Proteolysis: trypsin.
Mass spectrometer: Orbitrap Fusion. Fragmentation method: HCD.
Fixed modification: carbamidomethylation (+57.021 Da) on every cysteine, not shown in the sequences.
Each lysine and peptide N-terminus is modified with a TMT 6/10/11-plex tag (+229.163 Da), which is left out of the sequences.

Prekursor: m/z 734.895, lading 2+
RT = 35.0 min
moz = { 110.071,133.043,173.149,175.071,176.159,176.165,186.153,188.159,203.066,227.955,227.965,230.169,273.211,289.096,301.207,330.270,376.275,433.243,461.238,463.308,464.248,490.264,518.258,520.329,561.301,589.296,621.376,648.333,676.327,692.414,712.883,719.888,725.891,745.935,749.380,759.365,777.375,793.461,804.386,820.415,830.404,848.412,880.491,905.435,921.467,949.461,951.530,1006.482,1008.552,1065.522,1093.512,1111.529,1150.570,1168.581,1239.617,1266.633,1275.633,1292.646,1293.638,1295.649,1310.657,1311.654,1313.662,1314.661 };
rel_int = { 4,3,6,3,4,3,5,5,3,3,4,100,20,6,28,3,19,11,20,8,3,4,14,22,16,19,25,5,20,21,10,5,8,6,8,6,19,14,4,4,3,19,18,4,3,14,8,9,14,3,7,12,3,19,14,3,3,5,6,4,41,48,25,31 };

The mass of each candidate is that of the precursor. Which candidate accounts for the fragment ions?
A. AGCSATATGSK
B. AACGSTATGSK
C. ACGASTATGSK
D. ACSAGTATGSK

Answer: C
Matches (b and y ions) = 16 for A, 16 for B, 20 for C and 16 for D.

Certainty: 99%
Assigned peaks: 230.169: tag ion | 301.207: b1 | 621.376: y4 | 520.329: y3 | 692.414: y5 | 273.211: a1 | 461.238: b2 | 676.327: b5 | 376.275: y1 | 589.296: b4 | 1168.581: y10 | 848.412: b7 | 777.375: b6 | 880.491: y7 | 561.301: a4 | 518.258: b3 | 1008.552: y9 | 793.461: y6 | 949.461: b8 | 433.243: a2 | 1006.482: b9 | 725.891: p-H2O²⁺ | 749.380: a6 | 463.308: y2 | 951.530: y8 | 1093.512: b10 | 759.365: b6-H2O | 289.096: internal-CGA | 648.333: a5 | 490.264: a3 | 820.415: a7 | 1065.522: a10 | 830.404: b7-H2O | 921.467: a8 | 1150.570: y10-H2O | 133.043: Imm-C(cam)